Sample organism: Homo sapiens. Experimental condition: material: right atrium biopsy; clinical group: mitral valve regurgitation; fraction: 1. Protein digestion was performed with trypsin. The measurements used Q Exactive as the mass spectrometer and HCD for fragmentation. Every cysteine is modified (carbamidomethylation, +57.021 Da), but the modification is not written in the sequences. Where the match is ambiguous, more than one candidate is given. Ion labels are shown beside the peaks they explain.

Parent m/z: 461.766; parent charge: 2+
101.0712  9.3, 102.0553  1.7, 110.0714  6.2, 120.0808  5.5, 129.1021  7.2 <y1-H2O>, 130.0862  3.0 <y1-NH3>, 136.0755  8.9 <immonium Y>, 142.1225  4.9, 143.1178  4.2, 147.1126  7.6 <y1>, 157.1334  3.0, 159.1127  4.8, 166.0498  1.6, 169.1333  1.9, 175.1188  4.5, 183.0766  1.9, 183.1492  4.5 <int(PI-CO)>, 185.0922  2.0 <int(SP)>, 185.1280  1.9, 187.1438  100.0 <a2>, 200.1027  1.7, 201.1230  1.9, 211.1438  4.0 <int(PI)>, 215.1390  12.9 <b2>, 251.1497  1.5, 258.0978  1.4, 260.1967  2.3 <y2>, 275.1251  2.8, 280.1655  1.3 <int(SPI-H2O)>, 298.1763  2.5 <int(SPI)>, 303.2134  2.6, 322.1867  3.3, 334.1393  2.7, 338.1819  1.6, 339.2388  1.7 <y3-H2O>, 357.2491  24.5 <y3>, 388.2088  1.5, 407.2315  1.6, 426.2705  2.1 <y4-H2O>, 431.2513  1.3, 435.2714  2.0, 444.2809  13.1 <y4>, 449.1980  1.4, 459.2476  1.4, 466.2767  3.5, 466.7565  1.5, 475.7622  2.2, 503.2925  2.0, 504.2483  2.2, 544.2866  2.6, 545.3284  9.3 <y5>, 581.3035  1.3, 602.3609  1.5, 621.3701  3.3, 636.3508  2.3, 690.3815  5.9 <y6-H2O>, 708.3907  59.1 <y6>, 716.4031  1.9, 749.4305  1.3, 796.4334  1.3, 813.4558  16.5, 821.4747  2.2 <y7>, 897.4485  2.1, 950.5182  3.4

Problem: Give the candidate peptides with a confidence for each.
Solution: TIYTSPIK
Chance of being right: 0.99

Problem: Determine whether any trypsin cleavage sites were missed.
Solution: Count: 0.

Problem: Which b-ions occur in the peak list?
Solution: b2.

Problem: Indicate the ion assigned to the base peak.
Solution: m/z 187.1438 is a2: the first 2 residues (TI), charge 1+, minus CO.